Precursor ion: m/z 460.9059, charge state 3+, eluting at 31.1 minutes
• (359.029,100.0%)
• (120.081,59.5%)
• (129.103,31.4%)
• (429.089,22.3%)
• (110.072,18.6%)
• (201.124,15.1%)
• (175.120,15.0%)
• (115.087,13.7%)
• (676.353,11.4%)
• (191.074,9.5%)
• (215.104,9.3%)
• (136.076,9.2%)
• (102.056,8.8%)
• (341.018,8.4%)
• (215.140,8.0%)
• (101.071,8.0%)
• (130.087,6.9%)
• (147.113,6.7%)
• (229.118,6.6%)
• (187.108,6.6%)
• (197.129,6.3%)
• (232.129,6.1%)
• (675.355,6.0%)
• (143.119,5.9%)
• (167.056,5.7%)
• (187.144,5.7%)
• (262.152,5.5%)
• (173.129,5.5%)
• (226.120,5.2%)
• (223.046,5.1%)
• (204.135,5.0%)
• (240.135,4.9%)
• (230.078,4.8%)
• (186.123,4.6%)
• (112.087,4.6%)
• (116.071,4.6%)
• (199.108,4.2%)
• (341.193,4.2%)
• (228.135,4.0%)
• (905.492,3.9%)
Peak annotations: immonium H at 110.072, immonium F at 120.081, y1-H2O at 129.103, y1-NH3 at 130.087, y1 at 147.113, GGD internal at 230.078, y2 at 341.193, y7 at 905.492
Potential peptides:
1) FGGDVSHLNLH[Carbamidomethyl]K (prob. 0.35)

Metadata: Proteolysis: trypsin. Measured on Q Exactive HF (HCD).